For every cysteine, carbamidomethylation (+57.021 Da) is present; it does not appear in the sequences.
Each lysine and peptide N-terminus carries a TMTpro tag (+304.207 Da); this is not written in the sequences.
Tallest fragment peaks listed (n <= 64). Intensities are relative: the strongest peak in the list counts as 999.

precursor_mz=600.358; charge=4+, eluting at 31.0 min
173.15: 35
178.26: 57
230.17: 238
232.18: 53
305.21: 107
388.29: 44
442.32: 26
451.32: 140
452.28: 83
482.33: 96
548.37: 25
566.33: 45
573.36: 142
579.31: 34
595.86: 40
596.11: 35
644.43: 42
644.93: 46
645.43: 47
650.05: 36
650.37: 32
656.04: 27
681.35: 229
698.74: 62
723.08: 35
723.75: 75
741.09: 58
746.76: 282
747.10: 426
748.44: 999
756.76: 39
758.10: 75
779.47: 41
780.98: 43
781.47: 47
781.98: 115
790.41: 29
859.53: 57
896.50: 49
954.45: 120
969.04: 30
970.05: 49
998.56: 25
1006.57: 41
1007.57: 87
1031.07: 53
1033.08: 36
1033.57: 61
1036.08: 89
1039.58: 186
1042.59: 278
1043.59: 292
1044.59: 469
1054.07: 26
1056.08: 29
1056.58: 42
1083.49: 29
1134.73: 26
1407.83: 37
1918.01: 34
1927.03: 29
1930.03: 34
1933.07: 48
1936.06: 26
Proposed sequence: FNDGTDEKKK
Confidence in the match: 0.99
Could also be: nothing close
Formula: C82[13C]28H180N18[15N]8O31
Cleavages seen: 7 of 9
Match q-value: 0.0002
Protein match: ATP synthase F(1) complex subunit alpha, mitochondrial (Atp5f1a, Q03265)
Residues: 232-241
Organism: Mus musculus
Precursor neutral mass: 2397.403 Da
Order not fixed by the main ion series: G4-D6
Labelled peaks: tag ion (305.21), y2^2+ (442.32), y1 (451.32), b1 (452.28), y4^3+ (482.33), b2 (566.33), y7^3+ (573.36), p-18^4+ (595.86), p-17^4+ (596.11), b3 (681.35), y7^2+ (859.53), b6 (954.45), b7 (1083.49)

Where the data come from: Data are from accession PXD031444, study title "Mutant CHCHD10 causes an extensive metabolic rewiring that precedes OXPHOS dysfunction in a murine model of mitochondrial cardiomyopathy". The specimen is from Mus musculus. Heart tissue was minced, homogenized and lysed in 9 M urea, 50 mM Tris pH 8 with phosphatase and protease inhibitors. LC-MS/MS was run on an Orbitrap Fusion Lumos. Conditions of this sample: material: heart. Protein cleavage by trypsin. The mass spectrometer used was Orbitrap Fusion Lumos, with HCD as the fragmentation method.